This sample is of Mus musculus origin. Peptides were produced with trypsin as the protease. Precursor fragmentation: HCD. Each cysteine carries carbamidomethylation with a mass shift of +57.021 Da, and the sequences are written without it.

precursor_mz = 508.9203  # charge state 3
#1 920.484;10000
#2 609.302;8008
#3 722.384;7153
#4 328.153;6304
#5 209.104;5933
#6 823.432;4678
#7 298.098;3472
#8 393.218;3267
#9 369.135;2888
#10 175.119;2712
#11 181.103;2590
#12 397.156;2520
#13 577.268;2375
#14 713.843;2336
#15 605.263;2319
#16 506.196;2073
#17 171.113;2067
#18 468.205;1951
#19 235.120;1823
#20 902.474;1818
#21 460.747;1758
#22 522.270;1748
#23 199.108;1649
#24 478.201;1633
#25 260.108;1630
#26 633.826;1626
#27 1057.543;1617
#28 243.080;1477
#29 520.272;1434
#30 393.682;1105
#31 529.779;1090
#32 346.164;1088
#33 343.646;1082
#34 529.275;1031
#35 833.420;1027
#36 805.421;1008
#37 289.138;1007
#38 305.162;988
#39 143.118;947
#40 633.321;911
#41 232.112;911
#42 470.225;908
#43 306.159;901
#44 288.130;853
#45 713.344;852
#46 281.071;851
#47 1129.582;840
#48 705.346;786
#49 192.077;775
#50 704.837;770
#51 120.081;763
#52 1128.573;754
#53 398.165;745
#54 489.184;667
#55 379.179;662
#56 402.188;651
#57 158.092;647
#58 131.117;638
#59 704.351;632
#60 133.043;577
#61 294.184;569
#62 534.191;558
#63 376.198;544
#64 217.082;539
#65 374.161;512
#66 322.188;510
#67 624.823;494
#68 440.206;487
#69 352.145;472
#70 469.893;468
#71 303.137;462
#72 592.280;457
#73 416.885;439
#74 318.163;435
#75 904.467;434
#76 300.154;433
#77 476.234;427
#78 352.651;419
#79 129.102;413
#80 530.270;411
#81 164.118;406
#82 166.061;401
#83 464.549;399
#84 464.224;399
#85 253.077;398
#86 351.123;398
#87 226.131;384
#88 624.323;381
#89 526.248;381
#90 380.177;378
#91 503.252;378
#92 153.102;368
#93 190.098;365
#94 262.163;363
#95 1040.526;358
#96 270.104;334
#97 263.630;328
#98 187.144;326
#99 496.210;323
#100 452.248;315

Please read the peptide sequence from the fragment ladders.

At charge 3+, a precursor m/z of 508.9203 gives a neutral mass of 1523.739 Da.

y series from the C-terminal end, starting value H2O + H+ (19.018):
y1 175.119: +156.101 = R
y2 322.188: +147.069 = F
y3 393.218: +71.030 = A
y4 522.270: +129.052 = E
y5 609.302: +87.032 = S
y6 722.384: +113.082 = L/I
y7 823.432: +101.048 = T
y8 920.484: +97.052 = P
y9 1057.543: +137.059 = H
y10 1128.573: +71.030 = A
Between the last y ion and the whole peptide (MH+): 396.17 = an unresolved gap

Series: b; read from: N-terminus; start: a proton (1.007):
b2 260.108: +259.101 = possibly C(+57.02) + V, or M + Q (order not shown)
b4 468.205: +208.097 = possibly A + H (order not shown)
b5 605.263: +137.058 = H

From b 260.108, y 1128.573 and the neutral mass: 137.07 = H

The steps fix (259.101 Da)HAHPTLSEAFR, where a mass stands for residues that they leave open. Mass does not tell L from I, so L stands for either.

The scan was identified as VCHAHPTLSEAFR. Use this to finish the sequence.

VC(+57.02) accounts for the 259.101 gap (calc. 259.099).
Its calculated mass is 1523.730 Da, and the precursor gives 1523.739.

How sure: 0.99
Ions assigned: 120.081 = F immonium | 133.043 = C(cam) immonium | 158.092 = y1-NH3 | 171.113 = int(PT-CO) | 175.119 = y1 | 199.108 = int(PT) | 209.104 = int(HA) | 217.082 = int(SE) | 232.112 = a2 | 235.120 = int(HP) | 260.108 = b2 | 270.104 = int(CH-CO) | 298.098 = int(CH) | 303.137 = b5++ | 305.162 = y2-NH3 | 306.159 = int(AHP) | 322.188 = y2 | 346.164 = int(HAH) | 369.135 = int(CHA) | 376.198 = y3-NH3 | 393.218 = y3 | 402.188 = b7++ | 440.206 = a4 | 460.747 = y8++ | 468.205 = b4 | 506.196 = int(CHAH) | 520.272 = y9-H2O++ | 522.270 = y4 | 529.275 = y9++ | 529.779 = y9++ iso1 | 577.268 = a5 | 592.280 = y5-NH3 | 605.263 = b5 | 609.302 = y5 | 624.323 = y11-H2O++ | 624.823 = y11-H2O++ iso1 | 633.321 = y11++ | 704.837 = y12-NH3++ | 713.344 = y12++ | 722.384 = y6 | 805.421 = y7-H2O | 823.432 = y7 | 902.474 = y8-H2O | 920.484 = y8 | 1040.526 = y9-NH3 | 1057.543 = y9 | 1128.573 = y10 | 1129.582 = y10 iso1